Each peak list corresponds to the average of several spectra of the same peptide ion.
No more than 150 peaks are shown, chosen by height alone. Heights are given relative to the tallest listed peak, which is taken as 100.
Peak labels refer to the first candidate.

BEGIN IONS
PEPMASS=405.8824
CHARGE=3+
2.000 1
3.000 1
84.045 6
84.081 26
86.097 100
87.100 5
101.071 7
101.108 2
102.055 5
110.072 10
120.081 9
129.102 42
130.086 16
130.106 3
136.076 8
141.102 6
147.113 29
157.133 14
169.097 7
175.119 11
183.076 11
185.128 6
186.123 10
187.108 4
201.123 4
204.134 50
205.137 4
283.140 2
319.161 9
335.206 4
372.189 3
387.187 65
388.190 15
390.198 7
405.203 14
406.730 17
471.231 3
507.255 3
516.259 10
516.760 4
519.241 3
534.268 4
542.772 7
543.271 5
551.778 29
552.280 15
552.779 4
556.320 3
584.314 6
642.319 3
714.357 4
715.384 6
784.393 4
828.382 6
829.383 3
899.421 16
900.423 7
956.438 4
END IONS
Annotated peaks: 147.113 [y_1], 204.134 [y_2], 319.161 [y_3], 390.198 [y_4], 519.241 [y_5], 516.259 [y_9^2+], 551.778 [y_10^2+], 185.128 [b_2], 584.314 [b_5], 129.102 [y_1-H2O], 130.086 [y_1-NH3], 186.123 [y_2-H2O], 187.108 [y_2-NH3], 372.189 [y_4-H2O], 507.255 [y_9-H2O^2+], 542.772 [y_10-H2O^2+], 157.133 [a_2], 556.320 [a_5], 471.231 [internal-ANRE], 84.045 [imm E-H2O], 84.081 [imm K-NH3], 86.097 [imm L/I], 101.108 [imm K], 102.055 [imm E], 87.100 [imm L/I isotope], 130.106 [y_1-H2O isotope], 205.137 [y_2 isotope], 516.760 [y_9^2+ isotope], 543.271 [y_10-H2O^2+ isotope], 552.280 [y_10^2+ isotope], 552.779 [y_10^2+ 2nd isotope]
Interpretation: IANRELEAN(deam)GK, almost certain, 99%
Monoisotopic mass: 1214.6255 Da; Share of listed intensity explained: 64%; Bonds covered: 8 of 10; Protein's organism: Escherichia coli; Order not shown by the fragments: N3-E5

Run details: This sample is of Escherichia coli origin. The data were collected using HCD fragmentation.